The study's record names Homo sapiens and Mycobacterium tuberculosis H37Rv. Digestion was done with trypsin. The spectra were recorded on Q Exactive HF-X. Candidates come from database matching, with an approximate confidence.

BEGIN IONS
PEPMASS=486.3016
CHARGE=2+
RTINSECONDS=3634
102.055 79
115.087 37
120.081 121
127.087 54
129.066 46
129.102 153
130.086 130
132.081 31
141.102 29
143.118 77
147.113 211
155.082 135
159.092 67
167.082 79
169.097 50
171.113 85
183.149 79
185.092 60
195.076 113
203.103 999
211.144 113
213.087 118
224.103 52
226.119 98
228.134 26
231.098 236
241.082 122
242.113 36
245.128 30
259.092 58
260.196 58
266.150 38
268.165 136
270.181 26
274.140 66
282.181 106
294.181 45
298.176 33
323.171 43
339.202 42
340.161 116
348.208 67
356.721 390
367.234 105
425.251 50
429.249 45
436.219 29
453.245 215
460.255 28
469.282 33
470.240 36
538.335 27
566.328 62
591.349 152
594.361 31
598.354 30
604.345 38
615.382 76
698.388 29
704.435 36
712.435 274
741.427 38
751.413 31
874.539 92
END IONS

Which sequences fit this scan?
PGLLPSLFK
Confidence: 99%
Other contenders: none

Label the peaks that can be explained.
- Imm-F, 120.08
- a2, 127.09
- y1-H2O, 129.10
- y1-NH3, 130.09
- y1, 147.11
- b2, 155.08
- b3, 268.17
- y2, 294.18
- y5, 591.35
- y6, 704.44
- y8, 874.54

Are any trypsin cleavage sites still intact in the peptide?
No, none.

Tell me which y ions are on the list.
y1, y2, y5, y6 and y8.

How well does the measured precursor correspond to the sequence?
The calculated value is m/z 486.2999, and the resulting error is +3.6 ppm.

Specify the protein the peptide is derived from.
Protein Z-dependent protease inhibitor (SERPINA10, Q9UK55, Homo sapiens), residues 138 to 146.